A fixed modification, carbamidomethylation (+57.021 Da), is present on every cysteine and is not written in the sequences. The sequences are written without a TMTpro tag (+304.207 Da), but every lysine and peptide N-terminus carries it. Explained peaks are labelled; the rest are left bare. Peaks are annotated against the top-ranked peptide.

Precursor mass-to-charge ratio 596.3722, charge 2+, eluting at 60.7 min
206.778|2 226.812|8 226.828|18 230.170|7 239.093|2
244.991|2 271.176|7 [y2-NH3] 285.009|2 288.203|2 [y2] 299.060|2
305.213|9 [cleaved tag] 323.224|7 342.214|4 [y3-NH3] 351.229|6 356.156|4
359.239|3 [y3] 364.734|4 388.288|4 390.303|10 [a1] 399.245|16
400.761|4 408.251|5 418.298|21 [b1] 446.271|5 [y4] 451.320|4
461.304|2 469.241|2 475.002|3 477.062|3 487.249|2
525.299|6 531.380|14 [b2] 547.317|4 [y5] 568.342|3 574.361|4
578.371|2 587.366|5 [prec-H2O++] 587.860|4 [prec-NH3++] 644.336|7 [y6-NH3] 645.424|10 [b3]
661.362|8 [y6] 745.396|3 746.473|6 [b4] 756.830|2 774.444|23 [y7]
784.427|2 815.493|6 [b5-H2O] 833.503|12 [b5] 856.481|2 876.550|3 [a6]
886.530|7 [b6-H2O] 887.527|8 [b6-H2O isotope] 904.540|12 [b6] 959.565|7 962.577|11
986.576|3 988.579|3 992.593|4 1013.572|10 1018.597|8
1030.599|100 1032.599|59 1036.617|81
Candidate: IINTSALR
Estimated confidence: tentative
Competing matches: ILNTSAIR - tentative
I/L variants: identical fragment masses.
Precursor neutral mass: 1190.730 Da

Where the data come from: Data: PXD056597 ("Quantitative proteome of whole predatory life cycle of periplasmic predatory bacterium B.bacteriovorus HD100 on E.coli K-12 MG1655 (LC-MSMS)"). Source organism: Bdellovibrio bacteriovorus HD100. Digest: trypsin. For these measurements the instrument was Orbitrap Fusion Lumos.